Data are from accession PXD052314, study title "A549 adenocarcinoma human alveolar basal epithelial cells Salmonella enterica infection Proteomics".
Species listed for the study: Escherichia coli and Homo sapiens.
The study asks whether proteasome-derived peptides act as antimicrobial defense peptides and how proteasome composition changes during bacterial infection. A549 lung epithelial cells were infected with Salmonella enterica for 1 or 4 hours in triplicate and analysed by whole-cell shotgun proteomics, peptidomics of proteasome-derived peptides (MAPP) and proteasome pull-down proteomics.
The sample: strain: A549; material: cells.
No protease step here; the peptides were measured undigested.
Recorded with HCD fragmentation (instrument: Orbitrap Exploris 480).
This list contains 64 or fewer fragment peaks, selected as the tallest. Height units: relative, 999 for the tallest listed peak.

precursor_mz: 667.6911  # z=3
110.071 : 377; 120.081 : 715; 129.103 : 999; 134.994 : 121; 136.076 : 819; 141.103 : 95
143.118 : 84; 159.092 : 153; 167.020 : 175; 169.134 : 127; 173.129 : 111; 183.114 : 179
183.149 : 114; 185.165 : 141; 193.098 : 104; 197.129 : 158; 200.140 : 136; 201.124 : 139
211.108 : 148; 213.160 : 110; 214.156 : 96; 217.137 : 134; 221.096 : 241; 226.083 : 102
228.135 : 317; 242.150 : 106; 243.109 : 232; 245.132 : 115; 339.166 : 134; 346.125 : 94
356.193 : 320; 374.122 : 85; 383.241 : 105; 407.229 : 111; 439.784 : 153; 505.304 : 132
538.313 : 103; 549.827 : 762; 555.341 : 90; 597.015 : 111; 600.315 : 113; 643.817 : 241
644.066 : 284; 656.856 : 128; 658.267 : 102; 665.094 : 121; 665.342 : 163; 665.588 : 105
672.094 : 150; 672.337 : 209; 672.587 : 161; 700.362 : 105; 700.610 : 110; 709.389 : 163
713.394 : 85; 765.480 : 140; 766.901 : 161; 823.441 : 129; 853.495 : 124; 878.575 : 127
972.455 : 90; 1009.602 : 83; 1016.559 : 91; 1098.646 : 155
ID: INQLDGFDPRGNIKVLMA
Chance of being right: 90%
Mods: none; Chemical formula: C88H145N25O26S; Mass error: +0.1 ppm; Cleavages seen: 6 of 17; Protein match: 26S proteasome regulatory subunit 7 (PSMC2, P35998); Position in protein: 303-320; Species: Homo sapiens; Observed mass: 2000.051 Da; Order not fixed by the main ion series: I1-N2, G6-D8, P9-L16, M17-A18
Labelled peaks:
221.096	y2
1098.646	y10
549.827	y10²⁺
709.389	y13²⁺
766.901	y14²⁺
823.441	y15²⁺
228.135	b2
356.193	b3
211.108	b2-NH3
339.166	b3-NH3
200.140	a2
538.313	PRGNI internal
120.081	immonium F